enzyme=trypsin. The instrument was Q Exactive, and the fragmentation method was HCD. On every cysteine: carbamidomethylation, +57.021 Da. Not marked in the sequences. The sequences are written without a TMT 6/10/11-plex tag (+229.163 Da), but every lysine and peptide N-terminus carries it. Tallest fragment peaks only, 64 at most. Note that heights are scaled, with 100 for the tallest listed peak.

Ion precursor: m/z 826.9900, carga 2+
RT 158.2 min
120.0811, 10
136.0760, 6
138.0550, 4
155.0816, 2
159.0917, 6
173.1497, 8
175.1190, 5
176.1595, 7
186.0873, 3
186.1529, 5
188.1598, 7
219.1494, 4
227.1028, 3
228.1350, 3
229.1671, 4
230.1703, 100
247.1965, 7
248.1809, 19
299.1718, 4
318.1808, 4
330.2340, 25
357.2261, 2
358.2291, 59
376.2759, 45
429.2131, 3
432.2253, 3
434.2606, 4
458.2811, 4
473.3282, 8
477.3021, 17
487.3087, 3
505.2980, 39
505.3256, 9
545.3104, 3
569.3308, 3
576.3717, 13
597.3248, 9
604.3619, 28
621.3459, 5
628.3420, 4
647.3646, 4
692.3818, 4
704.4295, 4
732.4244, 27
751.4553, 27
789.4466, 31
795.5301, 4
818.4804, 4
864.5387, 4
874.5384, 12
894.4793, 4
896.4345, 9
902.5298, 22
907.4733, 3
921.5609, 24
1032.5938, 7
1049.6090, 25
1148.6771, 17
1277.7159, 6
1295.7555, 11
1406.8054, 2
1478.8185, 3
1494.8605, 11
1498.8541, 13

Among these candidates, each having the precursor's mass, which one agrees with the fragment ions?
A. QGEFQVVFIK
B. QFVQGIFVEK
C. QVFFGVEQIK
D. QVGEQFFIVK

Candidate B: QFVQGIFVEK. Matches (b and y ions) = 4 for A, 13 for B, 6 for C and 4 for D.

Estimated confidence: 99%
Fragment assignments:
120.08,immonium F
186.09,QG internal
228.14,VQ internal
230.17,cleaved tag
299.17,QGI internal
318.18,GIF internal
330.23,a1
358.23,b1
376.28,y1
432.23,FVQG internal
477.30,a2
487.31,y2-H2O
505.30,b2
576.37,a3
604.36,b3
704.43,a4
732.42,b4
751.46,y4
789.45,b5
818.48,parent-NH3²⁺
864.54,y5
874.54,a6
902.53,b6
921.56,y6
1032.59,y7-NH3
1148.68,b8
1277.72,b9
1295.76,y9